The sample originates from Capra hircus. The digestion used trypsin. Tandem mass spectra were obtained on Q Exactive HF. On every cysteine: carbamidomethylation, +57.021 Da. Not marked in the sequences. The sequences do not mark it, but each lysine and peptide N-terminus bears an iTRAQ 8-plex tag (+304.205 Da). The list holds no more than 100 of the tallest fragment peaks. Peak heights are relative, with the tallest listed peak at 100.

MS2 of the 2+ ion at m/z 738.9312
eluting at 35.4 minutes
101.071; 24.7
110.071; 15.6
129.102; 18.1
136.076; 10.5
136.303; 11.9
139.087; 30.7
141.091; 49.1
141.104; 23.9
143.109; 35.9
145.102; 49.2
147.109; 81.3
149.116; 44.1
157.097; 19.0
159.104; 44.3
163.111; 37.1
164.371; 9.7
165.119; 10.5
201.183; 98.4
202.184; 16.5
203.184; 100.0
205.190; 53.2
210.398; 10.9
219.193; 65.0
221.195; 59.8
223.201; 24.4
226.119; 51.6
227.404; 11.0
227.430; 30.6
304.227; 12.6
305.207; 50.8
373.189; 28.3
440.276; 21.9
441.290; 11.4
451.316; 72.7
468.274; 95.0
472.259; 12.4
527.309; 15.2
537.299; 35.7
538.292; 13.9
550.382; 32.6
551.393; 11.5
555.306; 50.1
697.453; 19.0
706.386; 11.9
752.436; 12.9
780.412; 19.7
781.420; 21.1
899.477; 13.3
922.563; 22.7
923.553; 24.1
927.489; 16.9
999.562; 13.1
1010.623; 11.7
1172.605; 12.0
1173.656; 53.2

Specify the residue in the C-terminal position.
It is lysine (K).

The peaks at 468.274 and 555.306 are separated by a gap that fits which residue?
gap=87.032; residue=serine (S); residue mass=87.032

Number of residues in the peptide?
Its length is 7 residues.

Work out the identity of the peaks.
101.07 is imm(Q), 136.08 is imm(Y), 440.28 is a(1), 451.32 is y(1), 468.27 is b(1), 527.31 is a(2), 537.30 is b(2)-H2O, 550.38 is y(2), 555.31 is b(2), 697.45 is y(3), 780.41 is b(4), 922.56 is y(5), 927.49 is b(5)

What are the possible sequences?
YSPQFVK
Estimated probability: 98%